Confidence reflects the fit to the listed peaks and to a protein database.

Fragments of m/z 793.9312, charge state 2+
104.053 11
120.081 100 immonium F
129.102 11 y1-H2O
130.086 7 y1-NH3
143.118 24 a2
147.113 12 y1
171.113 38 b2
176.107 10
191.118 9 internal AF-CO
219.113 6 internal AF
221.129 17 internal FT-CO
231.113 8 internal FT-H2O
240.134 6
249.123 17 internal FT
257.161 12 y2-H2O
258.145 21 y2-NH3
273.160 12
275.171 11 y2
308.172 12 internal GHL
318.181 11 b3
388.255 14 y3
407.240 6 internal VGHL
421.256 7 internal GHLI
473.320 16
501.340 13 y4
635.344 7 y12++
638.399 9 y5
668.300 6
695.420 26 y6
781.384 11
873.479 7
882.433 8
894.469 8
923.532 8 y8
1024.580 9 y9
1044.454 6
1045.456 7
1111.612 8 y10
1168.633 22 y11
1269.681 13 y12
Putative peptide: VAFTGSTEVGHLIQK
ID confidence: 99%
Modified residues: none; Precursor mass error: +0.9 ppm; Source protein: Aldehyde dehydrogenase X, mitochondrial (Aldh1b1, Q9CZS1); Location: 260-274; Taxon: Mus musculus; Observed mass: 1585.848 Da

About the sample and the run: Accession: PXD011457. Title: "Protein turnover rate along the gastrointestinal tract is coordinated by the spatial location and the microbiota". The sample derives from Mus musculus. The sample: fraction: SAX fraction pH 11. Digestion protease: trypsin. Fragmentation = HCD.